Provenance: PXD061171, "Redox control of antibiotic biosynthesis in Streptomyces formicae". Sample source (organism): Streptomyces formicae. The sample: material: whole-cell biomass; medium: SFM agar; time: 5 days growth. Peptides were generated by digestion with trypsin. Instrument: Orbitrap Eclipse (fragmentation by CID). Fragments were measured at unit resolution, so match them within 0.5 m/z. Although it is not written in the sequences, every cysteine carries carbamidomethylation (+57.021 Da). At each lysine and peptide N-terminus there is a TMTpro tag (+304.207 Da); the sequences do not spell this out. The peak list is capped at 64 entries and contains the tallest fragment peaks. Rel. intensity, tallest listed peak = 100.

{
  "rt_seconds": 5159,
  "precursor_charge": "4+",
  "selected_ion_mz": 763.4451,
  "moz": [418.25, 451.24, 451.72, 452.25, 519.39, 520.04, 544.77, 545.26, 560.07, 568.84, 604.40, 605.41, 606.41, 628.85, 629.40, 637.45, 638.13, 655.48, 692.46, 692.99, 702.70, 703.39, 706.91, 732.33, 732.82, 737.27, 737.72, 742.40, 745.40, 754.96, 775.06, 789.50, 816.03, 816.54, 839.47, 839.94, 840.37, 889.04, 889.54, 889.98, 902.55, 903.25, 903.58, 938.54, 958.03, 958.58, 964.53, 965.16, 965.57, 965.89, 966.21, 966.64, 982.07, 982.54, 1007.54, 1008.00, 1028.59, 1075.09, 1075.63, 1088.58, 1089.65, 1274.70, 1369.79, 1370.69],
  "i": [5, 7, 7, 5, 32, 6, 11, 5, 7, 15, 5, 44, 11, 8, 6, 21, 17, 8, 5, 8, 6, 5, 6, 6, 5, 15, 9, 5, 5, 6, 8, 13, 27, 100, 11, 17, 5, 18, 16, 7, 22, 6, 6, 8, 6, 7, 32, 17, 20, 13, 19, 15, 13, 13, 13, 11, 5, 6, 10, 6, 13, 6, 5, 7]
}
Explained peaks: b1 (418.25) | y1 (451.24) | a2 (519.39) | y5²⁺ (568.84) | b3 (604.40) | y3 (605.41) | y3 M+1 (606.41) | b9-H2O²⁺ (628.85) | y6²⁺ (637.45) | b9²⁺ (638.13) | y8²⁺ (775.06) | b5 (789.50) | y9²⁺ (839.94) | y10²⁺ (889.04) | b6 (902.55) | y11²⁺ (938.54) | b14²⁺ (958.03) | y12²⁺ (982.07) | b15²⁺ (1007.54) | y13²⁺ (1075.09) | b7 (1088.58) | b9 (1274.70)
Hits:
#1 LEGGQLWSVVEFQHVKPGK, high
Modified residues: only the fixed ones | Chemical formula: C123[13C]21H227N29[15N]6O36 | Intensity explained: 38% | Backbone bonds with an ion: 14 of 18 | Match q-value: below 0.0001 | Protein match: Elongation factor P (efp, A0A291Q3W2) | Residues: 15-33 | Neutral mass: 3049.751 Da